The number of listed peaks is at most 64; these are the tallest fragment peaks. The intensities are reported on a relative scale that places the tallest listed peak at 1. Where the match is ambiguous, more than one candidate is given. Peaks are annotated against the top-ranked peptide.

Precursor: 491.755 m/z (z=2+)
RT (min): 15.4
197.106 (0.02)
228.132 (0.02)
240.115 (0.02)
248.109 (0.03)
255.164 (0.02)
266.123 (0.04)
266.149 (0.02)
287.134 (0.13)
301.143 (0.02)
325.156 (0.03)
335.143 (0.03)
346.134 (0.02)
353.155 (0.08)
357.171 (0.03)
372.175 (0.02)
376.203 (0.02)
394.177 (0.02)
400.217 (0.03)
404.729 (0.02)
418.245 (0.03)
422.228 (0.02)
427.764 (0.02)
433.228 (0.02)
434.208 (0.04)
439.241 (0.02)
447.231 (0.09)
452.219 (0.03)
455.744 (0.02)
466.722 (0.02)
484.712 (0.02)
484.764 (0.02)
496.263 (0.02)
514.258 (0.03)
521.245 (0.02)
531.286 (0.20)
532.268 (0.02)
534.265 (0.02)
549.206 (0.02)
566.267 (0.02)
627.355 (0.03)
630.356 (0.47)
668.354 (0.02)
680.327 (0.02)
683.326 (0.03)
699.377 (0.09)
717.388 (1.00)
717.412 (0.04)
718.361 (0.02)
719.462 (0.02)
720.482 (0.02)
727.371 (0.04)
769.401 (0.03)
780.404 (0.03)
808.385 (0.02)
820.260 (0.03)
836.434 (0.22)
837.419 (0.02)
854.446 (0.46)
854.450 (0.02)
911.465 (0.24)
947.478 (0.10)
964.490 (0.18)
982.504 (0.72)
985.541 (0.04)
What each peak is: 531.286 y4, 266.149 y4^2, 630.356 y5, 717.388 y6, 854.446 y7, 911.465 y8, 266.123 b3, 353.155 b4, 452.219 b5, 566.267 b6, 808.385 b8, 287.134 y2-17, 400.217 y3-17, 514.258 y4-17, 699.377 y6-18, 836.434 y7-18, 837.419 y7-17, 447.231 y8-18^2, 335.143 b4-18, 434.208 b5-18, 982.504 parent, 228.132 int NL
Potential peptides: {"AGHSVNLER": "99%"}
Molecular formula: C40H67N15O14
Monoisotopic mass: 981.4992 Da
Share of listed intensity explained: 77%
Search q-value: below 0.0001
Order taken from the database: L7-E8

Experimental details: The material is from Caulobacter vibrioides NA1000. Experimental condition: strain: NA1000; medium: PYE. The enzyme used for digestion was trypsin. Instrument: timsTOF Pro.